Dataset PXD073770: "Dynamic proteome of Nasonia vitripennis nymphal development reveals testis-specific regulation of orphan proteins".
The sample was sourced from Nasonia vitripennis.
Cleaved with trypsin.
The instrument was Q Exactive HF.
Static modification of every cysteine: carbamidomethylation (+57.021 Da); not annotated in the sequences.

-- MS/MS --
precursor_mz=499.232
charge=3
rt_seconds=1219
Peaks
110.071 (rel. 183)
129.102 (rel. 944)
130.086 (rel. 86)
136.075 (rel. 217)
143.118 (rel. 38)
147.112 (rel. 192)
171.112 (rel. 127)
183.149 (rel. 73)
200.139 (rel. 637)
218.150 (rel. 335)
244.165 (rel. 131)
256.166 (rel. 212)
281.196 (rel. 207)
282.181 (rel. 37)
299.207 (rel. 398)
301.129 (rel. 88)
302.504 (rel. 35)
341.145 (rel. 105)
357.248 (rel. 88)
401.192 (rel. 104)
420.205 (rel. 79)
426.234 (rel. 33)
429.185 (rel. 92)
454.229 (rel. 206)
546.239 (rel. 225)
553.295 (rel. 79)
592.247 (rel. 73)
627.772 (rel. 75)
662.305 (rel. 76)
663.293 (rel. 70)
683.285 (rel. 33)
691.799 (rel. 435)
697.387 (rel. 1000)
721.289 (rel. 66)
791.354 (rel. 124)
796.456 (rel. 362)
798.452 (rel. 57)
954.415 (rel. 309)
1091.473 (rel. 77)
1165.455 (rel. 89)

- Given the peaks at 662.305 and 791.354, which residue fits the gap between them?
  The spacing comes out at 129.049. That corresponds to glutamate (E), residue mass 129.043.

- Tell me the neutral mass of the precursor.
  The value is 1494.674 Da, the product of (m/z − 1.00728) and 3.

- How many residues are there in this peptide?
  Number of residues: 13.

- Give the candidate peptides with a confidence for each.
  LGAYHYENQSDAK (confident)

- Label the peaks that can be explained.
  y1-H2O 129.102; y12++ 691.799; y2 218.150; y8 954.415; y9++ 546.239; imm(Y) 136.075; y1 147.112; imm(H) 110.071; b2 171.112; y7 791.354; int GAYH 429.185; y1-NH3 130.086; y4 420.205; y9 1091.473; y6 662.305; y10++ 627.772; y11++ 663.293; a2 143.118; y12-NH3++ 683.285
Likely also present: AKVPQDLPK, charge 2, m/z 498.30; its peaks: b2 200.139; y2 244.165; b3 299.207; y3 357.248; y6 697.387; y7 796.456